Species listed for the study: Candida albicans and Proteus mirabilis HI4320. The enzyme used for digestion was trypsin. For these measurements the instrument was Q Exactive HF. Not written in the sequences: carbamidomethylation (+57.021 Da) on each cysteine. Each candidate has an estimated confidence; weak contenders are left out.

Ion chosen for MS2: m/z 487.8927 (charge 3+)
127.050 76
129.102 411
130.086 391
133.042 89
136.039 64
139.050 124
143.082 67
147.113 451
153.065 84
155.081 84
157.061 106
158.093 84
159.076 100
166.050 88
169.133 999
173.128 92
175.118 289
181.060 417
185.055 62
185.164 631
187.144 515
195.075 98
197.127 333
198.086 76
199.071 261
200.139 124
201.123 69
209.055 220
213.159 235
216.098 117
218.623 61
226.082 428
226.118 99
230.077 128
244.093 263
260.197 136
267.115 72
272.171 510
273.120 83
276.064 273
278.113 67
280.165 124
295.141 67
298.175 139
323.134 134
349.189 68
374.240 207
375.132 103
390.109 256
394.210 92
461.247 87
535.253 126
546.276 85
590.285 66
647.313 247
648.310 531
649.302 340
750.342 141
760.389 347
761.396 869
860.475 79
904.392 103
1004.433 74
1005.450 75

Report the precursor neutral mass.
Evaluating 3 × (m/z − 1.00728) gives 1460.656 Da.

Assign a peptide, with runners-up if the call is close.
#1 ENPVTGNTCDNIK (99%)

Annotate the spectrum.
{"147.113": "y1", "260.197": "y2", "374.240": "y3", "649.302": "y5", "750.342": "y6", "244.093": "b2", "129.102": "y1-H2O", "130.086": "y1-NH3", "226.082": "b2-H2O", "323.134": "b3-H2O", "216.098": "a2", "273.120": "int TGN", "280.165": "int PVT-H2O", "298.175": "int PVT", "390.109": "int CDN", "133.042": "C(cam) immonium"}
Apparently also in the isolation window: IVIGEQSAR (2+, m/z 486.78): y1 175.118, b2 213.159, y4 461.247, y5 590.285, y6 647.313, y7 760.389